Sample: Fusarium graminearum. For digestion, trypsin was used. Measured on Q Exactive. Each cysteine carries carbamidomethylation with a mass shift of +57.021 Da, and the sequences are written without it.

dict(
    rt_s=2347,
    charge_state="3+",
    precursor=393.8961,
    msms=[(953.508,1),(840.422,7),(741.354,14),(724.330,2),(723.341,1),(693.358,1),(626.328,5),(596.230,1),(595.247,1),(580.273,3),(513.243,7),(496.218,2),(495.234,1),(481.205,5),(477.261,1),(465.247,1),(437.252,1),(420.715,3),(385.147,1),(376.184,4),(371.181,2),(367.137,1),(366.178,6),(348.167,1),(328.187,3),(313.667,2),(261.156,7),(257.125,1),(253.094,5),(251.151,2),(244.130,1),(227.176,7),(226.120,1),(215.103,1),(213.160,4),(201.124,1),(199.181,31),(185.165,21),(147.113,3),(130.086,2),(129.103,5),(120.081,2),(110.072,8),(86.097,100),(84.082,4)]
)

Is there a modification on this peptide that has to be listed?
No reportable modification.

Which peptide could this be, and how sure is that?
- LILVDLHDNK, 0.99

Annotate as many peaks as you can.
immonium L/I	86.097
a2	199.181
int. LV-28	185.165
y6	741.354
immonium H	110.072
y4	513.243
b2	227.176
y2	261.156
y7	840.422
int. DLH	366.178
int. HD	253.094
y5	626.328
int. DLHD	481.205
y1-18	129.103
int. LV	213.160
y3	376.184
immonium K-17	84.082
int. LVD	328.187
y1	147.113
y7^2	420.715
y5^2	313.667
y6-17	724.330
y6^2	371.181
int. LH	251.151
y1-17	130.086
y4-17	496.218
y8^2	477.261
y2-17	244.130
y4-18	495.234
y4^2	257.125
y8	953.508
int. VDLH	465.247
y6-18	723.341
int. VD	215.103
int. HDN	367.137

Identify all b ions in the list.
b2.